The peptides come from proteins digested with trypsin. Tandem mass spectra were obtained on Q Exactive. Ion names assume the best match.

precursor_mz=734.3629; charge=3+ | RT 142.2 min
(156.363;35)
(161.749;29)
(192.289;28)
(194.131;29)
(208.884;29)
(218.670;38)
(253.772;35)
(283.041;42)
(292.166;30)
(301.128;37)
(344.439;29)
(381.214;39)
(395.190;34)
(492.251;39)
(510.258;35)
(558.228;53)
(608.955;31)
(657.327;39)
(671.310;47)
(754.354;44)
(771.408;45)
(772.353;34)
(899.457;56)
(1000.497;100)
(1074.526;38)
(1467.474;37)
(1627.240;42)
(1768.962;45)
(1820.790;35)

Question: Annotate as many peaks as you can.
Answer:
381.214 y(3)
510.258 y(4)
657.327 y(5)
899.457 y(7)
1000.497 y(8)
301.128 b(2)
558.228 b(4)
671.310 b(5)
772.353 b(6)
492.251 y(4)-H2O
754.354 b(6)-H2O

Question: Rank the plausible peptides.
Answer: YHEQLTTQSLTELFESFK
Est. probability: 99%